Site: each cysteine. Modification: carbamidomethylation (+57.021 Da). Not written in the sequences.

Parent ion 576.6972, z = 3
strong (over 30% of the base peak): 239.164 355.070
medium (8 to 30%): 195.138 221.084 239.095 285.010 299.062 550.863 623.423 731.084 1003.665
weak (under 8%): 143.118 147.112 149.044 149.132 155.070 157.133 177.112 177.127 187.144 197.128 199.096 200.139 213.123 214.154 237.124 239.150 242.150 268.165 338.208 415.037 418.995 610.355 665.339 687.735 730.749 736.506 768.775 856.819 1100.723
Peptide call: QLLVSSPPAVLILHLK (probable)
Formula: C82H142N20O20 | Precursor error: -0.7 ppm | Intensity explained: 17% | Backbone bonds with an ion: 6 of 15 | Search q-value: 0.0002 | Source protein: Ubiquitin carboxyl-terminal hydrolase 16/45 (Usp16-45, Q9W4C3) | Precursor neutral mass: 1727.070 Da | Stretches of unproven order: Q1-L2, L3-S6, P8-V10, I12-L15
Fragment ions:
- 147.112: y1
- 623.423: y5
- 736.506: y6
- 1003.665: y9
- 1100.723: y10
- 550.863: y10 2+
- 242.150: b2
- 338.208: b3-NH3
- 610.355: b6-H2O
- 214.154: a2

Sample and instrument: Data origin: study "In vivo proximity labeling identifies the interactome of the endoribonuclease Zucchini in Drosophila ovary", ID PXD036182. The sample is from Drosophila melanogaster. Sample details: material: ovary; extract: streptavidin-enriched biotinylated peptides. Enzyme used for proteolysis: trypsin. Fragment spectra were generated by HCD and measured on Orbitrap Eclipse.